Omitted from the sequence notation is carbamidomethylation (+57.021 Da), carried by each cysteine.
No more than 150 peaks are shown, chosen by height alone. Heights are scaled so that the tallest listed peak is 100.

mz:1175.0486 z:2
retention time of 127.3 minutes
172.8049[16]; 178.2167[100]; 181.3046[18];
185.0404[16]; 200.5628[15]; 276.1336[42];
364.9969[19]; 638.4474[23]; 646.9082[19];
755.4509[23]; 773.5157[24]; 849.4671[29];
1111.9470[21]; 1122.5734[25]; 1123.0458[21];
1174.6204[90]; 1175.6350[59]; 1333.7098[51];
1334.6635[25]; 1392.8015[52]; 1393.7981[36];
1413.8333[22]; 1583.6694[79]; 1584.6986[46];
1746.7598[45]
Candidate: FQLTLYPDATEGEAYADMSKV
Assignment confidence: uncertain
Other possibilities: nothing close
Explained peaks:
276.1336: b2
1583.6694: y15
1746.7598: y16

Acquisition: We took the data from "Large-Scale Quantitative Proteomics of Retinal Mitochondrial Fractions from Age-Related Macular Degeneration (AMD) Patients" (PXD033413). The sample was sourced from Homo sapiens. Conditions of this sample: material: retinal pigment epithelium, organelle-enriched fraction; clinical group: early AMD (Minnesota Grading System stage 2). Cleaved with trypsin. For these measurements the instrument was Orbitrap Fusion Lumos.